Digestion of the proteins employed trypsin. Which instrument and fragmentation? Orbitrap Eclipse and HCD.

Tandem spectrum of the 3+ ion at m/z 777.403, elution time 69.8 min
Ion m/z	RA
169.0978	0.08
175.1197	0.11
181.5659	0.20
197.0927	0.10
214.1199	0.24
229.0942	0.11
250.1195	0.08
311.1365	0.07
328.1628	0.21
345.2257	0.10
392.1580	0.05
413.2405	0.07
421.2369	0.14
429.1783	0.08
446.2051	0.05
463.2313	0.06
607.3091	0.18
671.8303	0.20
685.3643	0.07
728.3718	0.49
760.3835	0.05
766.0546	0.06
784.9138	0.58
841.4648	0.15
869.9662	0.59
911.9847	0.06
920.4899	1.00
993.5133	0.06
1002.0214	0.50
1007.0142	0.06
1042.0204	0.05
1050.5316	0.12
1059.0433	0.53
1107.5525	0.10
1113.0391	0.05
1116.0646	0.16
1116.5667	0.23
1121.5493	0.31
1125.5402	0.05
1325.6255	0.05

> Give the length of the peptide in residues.
Length: 19 residues.

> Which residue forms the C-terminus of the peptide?
R (arginine).

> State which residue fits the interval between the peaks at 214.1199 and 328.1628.
Difference 114.0429, in line with asparagine (N) (residue mass 114.0429).

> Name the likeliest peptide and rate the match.
1) VNNYTK(+42.01)IIEAWDRPNEGIR (confidence 99%)

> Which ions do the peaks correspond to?
175.1197: y1
197.0927: b2-17
214.1199: b2
229.0942: int NN
311.1365: b3-17
328.1628: b3
345.2257: y3
392.1580: int NNY
421.2369: y7^2
607.3091: y10^2
671.8303: y11^2
685.3643: y6
728.3718: y12^2
784.9138: y13^2
841.4648: y7
869.9662: y14^2
911.9847: y15-17^2
920.4899: y15^2
993.5133: y16-17^2
1002.0214: y16^2
1050.5316: y17-17^2
1059.0433: y17^2
1107.5525: y18-17^2
1116.0646: y18^2
1116.5667: y18^2 M+1
1125.5402: y9-17
1325.6255: y11-17

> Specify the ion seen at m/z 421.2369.
The m/z 421.2369 peak is y7^2, meaning the last 7 residues (RPNEGIR), charge 2+.

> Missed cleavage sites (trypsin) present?
No.

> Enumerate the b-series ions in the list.
b2 and b3.

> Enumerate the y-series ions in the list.
y1, y3, y6, y7, y10, y11, y12, y13, y14, y15, y16, y17 and y18.